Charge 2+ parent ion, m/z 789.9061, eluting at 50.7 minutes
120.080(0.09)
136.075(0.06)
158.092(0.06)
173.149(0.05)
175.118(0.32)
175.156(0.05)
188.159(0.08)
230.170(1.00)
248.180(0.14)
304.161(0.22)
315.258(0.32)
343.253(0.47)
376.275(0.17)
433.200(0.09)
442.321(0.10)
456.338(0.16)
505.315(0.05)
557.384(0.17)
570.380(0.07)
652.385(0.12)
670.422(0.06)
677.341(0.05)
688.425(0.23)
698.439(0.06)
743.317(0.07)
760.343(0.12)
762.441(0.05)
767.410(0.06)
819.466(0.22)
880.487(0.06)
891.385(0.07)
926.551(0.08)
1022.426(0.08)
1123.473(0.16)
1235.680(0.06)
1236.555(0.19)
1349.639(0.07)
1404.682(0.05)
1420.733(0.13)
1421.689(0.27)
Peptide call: [TMT6plex]-LLTMMPTEEER
Reliability: near certain
Mods: a TMT 6/10/11-plex tag on the N-terminus
Monoisotopic mass: 1577.7996 Da
Mass error: -1.2 ppm
Explained intensity: 68%
Cleavages seen: 8 of 10
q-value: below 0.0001
Protein's organism: Homo sapiens
Observed mass: 1577.798 Da
Order not shown by the fragments: P6-E8
Fragment assignments:
* 158.09 = y(1)-NH3
* 175.12 = y(1)
* 230.17 = cleaved tag
* 304.16 = y(2)
* 315.26 = a(1)
* 343.25 = b(1)
* 433.20 = y(3)
* 456.34 = b(2)
* 557.38 = b(3)
* 688.43 = b(4)
* 743.32 = y(6)-NH3
* 760.34 = y(6)
* 819.47 = b(5)
* 891.39 = y(7)
* 1022.43 = y(8)
* 1123.47 = y(9)
* 1236.56 = y(10)
* 1404.68 = b(10)

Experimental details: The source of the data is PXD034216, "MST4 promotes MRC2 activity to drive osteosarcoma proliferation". The sample under study is from Homo sapiens. Sample details: strain: SaOS-2; material: osteosarcoma cells; tmt mix: MST4 overexpression and empty vector control, three replicates each. The peptides result from digestion with trypsin. Instrument: Orbitrap Fusion; fragmentation: HCD.